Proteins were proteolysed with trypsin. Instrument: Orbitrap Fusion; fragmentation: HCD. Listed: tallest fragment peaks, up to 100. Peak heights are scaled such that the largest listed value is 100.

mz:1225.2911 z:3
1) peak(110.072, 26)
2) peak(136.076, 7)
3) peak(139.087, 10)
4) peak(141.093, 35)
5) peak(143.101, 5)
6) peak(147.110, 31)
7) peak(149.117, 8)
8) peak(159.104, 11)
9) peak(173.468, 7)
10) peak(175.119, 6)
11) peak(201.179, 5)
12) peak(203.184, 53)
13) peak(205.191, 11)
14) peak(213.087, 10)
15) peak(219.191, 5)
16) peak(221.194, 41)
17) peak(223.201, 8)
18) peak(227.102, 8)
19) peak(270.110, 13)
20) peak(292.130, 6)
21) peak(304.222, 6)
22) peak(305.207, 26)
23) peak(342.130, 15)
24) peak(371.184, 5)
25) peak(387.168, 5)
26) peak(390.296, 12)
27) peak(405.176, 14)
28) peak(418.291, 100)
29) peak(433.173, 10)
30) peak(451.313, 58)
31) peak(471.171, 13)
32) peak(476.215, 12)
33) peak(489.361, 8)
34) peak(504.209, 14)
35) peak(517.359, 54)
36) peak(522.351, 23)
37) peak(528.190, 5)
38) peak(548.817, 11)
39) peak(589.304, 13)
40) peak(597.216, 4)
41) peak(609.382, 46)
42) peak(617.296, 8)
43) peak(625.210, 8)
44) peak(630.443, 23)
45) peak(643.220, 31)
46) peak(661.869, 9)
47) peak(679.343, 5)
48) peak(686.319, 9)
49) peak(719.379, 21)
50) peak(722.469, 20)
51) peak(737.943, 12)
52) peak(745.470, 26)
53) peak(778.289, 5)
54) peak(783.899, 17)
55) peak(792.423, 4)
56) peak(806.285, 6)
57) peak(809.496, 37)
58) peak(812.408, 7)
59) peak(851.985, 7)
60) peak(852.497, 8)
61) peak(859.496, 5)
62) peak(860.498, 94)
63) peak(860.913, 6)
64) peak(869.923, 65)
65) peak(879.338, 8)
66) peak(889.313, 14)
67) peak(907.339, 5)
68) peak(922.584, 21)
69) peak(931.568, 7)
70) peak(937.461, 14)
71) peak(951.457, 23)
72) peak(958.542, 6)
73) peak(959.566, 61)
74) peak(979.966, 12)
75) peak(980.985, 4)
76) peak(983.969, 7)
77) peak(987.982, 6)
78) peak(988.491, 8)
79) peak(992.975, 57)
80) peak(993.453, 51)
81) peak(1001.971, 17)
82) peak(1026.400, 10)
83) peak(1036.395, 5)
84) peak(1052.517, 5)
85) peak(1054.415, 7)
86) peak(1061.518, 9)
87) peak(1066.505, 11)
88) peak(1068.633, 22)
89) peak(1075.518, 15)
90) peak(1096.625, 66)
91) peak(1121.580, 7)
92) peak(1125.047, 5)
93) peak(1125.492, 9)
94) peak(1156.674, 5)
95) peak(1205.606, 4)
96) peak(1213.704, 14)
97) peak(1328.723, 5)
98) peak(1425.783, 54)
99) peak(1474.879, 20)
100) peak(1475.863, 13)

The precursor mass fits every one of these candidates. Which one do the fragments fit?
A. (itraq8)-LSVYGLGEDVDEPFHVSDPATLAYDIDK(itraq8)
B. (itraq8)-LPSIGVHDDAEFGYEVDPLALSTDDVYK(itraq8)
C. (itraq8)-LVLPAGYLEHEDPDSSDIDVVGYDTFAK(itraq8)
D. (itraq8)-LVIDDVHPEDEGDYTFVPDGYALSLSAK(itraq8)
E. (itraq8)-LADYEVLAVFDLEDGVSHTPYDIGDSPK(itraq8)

Chosen: D ((itraq8)-LVIDDVHPEDEGDYTFVPDGYALSLSAK(itraq8)).

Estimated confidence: almost certain
Fragment assignments: {"110.07": "immonium H", "136.08": "immonium Y", "213.09": "internal PD", "227.10": "internal PE", "292.13": "internal GYA", "342.13": "internal PED", "390.30": "a1", "418.29": "b1", "433.17": "internal PDGY", "451.31": "y1", "471.17": "internal PEDE", "489.36": "a2", "504.21": "internal PDGYA", "517.36": "b2", "522.35": "y2", "528.19": "internal PEDEG", "548.82": "b7²⁺", "609.38": "y3", "630.44": "b3", "643.22": "internal PEDEGD", "661.87": "b9²⁺", "719.38": "b10²⁺", "722.47": "y4", "745.47": "b4", "783.90": "b11²⁺", "809.50": "y5", "812.41": "b12²⁺", "860.50": "b5", "860.91": "b13-H2O²⁺", "869.92": "b13²⁺", "922.58": "y6", "931.57": "a6", "951.46": "b14²⁺", "959.57": "b6", "992.98": "b15-H2O²⁺", "1001.97": "b15²⁺", "1066.51": "b16-H2O²⁺", "1068.63": "a7", "1075.52": "b16²⁺", "1096.63": "b7", "1125.05": "b17²⁺", "1156.67": "y8", "1213.70": "y9", "1328.72": "y10", "1425.78": "y11"}